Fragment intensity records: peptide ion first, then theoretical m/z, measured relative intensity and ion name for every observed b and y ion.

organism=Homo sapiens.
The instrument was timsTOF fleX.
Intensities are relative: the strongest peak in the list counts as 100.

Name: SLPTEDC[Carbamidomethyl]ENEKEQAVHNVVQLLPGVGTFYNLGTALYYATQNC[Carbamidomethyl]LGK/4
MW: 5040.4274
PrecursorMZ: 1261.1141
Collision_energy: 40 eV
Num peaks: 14
477.249 51 y4
591.292 47 y5
665.827 74 y11(2+)
719.350 100 y6
820.398 49 y7
891.435 42 y8
975.475 57 y17(2+)
1054.499 53 y9
1206.089 50 y22(2+)
1211.071 48 b21(2+)
1217.562 65 y10
1267.613 40 b22(2+)
1330.646 44 y11
1394.185 42 b25(2+)

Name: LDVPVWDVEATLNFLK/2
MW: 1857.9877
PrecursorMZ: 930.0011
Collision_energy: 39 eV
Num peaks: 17
328.187 50 b3
425.239 58 b4
521.308 96 y4
524.308 78 b5
634.392 62 y5
710.387 100 b6
735.440 53 y6
806.477 55 y7
825.414 45 b7
924.483 21 b8
935.520 74 y8
1034.588 90 y9
1124.562 64 b10
1149.615 69 y10
1335.694 34 y11
1338.694 55 b12
1531.816 9 y13

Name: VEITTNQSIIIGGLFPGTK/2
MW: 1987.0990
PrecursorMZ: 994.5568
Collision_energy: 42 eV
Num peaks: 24
342.202 66 b3
402.235 88 y4
443.250 73 b4
544.298 53 b5
549.303 92 y5
658.341 30 b6
662.387 73 y6
719.409 7 y7
776.430 100 y8
786.399 41 b7
873.431 43 b8
889.514 31 y9
986.515 66 b9
1002.598 40 y10
1099.599 43 b10
1115.682 56 y11
1202.714 28 y12
1212.683 43 b11
1326.726 41 b13
1330.773 15 y13
1439.810 41 b14
1545.864 27 y15
1586.879 34 b15
1683.932 40 b16

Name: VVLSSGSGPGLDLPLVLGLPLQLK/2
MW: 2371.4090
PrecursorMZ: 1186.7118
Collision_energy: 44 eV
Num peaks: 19
260.197 60 y2
543.314 55 b6
598.392 100 y5
630.346 31 b7
687.367 79 b8
711.476 48 y6
768.498 15 y7
841.441 29 b10
881.582 54 y8
954.525 54 b11
980.650 26 y9
1069.552 48 b12
1182.636 34 b13
1190.787 27 y11
1303.871 15 y12
1392.773 41 b15
1491.842 10 b16
1531.982 24 y14
1686.056 37 y16

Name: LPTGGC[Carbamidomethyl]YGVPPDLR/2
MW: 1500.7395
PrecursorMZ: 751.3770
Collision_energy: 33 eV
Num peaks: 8
288.203 89 y2
597.336 51 y5
753.425 65 y7
905.419 100 b9
916.489 60 y8
1190.562 70 y11
1214.551 55 b12
1291.610 85 y12

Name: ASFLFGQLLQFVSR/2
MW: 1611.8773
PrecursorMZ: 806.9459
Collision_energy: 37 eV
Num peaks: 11
262.151 54 y2
306.145 89 b3
419.229 45 b4
508.288 59 y4
566.297 34 b5
623.319 44 b6
636.346 100 y5
749.430 75 y6
862.515 26 y7
1047.595 45 y9
1194.663 12 y10